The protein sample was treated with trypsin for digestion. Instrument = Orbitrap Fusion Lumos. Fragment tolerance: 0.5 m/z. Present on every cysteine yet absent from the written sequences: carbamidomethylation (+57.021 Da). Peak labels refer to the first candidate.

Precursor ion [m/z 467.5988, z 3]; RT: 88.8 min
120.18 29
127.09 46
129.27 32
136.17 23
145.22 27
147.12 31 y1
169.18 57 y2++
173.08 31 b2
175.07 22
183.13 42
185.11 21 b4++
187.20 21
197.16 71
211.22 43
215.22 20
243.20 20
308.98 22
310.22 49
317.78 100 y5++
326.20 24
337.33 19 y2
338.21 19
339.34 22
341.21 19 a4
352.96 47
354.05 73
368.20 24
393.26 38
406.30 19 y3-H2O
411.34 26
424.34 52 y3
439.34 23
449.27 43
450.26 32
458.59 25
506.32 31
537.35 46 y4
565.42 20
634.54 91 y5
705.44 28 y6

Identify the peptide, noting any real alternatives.
GDPVLTLAPLSW(+3.99)K (0.90)

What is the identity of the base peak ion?
The identity of the m/z 317.78 peak is y5++: the last 5 residues (PLSWK), charge 2+.

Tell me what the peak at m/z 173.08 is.
It is b2 at m/z 173.08: the first 2 residues (GD), charge 1+.

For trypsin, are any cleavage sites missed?
Missed cleavages: none.